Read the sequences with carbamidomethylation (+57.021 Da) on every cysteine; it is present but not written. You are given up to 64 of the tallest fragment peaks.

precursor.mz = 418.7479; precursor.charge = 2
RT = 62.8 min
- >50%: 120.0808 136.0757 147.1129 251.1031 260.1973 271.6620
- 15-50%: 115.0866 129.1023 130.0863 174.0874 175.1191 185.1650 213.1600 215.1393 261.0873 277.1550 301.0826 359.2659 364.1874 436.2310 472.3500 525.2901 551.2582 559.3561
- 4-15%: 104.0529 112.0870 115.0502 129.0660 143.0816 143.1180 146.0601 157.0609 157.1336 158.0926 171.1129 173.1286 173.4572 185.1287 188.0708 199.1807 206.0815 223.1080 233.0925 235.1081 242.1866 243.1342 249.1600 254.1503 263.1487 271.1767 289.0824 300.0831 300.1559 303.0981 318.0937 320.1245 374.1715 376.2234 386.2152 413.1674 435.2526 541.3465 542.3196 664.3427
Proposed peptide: NSYLVIK
Certainty: 95%
Runners-up: none
Monoisotopic mass: 835.4804 Da
Precursor error: +1.1 ppm
Matched intensity: 28%
Protein match: Large ribosomal subunit protein uL3 (rplC, Q8RIF5)
Taxon: Fusobacterium nucleatum
Ion assignments: 129.10 = y1-H2O, 130.09 = y1-NH3, 136.08 = imm. Y, 147.11 = y1, 174.09 = a2, 242.19 = y2-H2O, 260.20 = y2, 359.27 = y3, 364.19 = internal SYL, 376.22 = internal YLV, 472.35 = y4

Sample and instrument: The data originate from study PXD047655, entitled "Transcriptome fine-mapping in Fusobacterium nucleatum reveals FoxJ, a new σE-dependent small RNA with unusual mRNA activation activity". Material from Fusobacterium nucleatum subsp. nucleatum ATCC 23726 was analysed. Sample details: strain: ATCC 23726; material: cells; genome: NZ_CP028109.1. Digestion: trypsin. Which instrument and fragmentation? Orbitrap Fusion and HCD.